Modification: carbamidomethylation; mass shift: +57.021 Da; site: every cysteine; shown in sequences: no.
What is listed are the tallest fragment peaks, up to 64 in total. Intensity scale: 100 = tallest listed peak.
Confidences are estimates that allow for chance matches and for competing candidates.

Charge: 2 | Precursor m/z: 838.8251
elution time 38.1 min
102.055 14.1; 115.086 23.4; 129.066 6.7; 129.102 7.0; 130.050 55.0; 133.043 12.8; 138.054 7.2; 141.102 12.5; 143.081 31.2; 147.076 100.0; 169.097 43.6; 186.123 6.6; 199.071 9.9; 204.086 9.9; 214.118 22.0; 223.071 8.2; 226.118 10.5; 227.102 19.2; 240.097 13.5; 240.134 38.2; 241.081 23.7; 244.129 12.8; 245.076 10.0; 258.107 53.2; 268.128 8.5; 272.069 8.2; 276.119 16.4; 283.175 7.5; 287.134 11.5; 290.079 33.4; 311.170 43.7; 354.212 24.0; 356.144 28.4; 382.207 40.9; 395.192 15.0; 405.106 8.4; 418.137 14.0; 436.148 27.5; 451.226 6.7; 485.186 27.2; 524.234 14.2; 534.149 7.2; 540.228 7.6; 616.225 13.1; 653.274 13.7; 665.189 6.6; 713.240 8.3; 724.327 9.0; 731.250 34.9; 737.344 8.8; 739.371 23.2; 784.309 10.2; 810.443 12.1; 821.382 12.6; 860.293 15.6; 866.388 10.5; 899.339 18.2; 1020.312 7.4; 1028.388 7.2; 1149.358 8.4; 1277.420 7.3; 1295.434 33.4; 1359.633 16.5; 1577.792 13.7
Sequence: AAAPAPEEEMDECEQ
Confidence: very high
Other contenders: none found
Modified residues: only the fixed ones | Chemical formula: C66H101N17O30S2 | Theoretical neutral mass: 1675.6342 Da | Error: +0.9 ppm | Explained intensity: 74% | Bonds covered: 9 of 14 | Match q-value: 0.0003 | Source protein: Elongation factor 1-gamma (Eef1g, Q9D8N0) | Position in protein: 254-268 | Organism: Mus musculus | Measured neutral mass: 1675.636 Da
Labelled peaks:
- 147.08: y1
- 276.12: y2
- 436.15: y3
- 1295.43: y10
- 143.08: b2
- 214.12: b3
- 311.17: b4
- 382.21: b5
- 737.34: b8
- 866.39: b9
- 129.07: y1-H2O
- 130.05: y1-NH3
- 258.11: y2-H2O
- 418.14: y3-H2O
- 1277.42: y10-H2O
- 115.09: a2
- 186.12: a3
- 283.18: a4
- 354.21: a5
- 141.10: internal-AP-CO
- 169.10: internal-AP
- 227.10: internal-PE
- 240.13: internal-AAP
- 245.08: internal-DE
- 272.07: internal-EC-H2O
- 290.08: internal-EC
- 356.14: internal-PEE
- 395.19: internal-PAPE
- 405.11: internal-DEC
- 485.19: internal-PEEE
- 524.23: internal-PAPEE
- 534.15: internal-DECE
- 616.23: internal-PEEEM
- 653.27: internal-PAPEEE
- 731.25: internal-PEEEMD
- 102.06: imm E
- 133.04: imm C(cam)

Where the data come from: The sample originates from Mus musculus. Data were acquired on peptides that had not been treated with a protease. What were the spectra measured on? Q Exactive.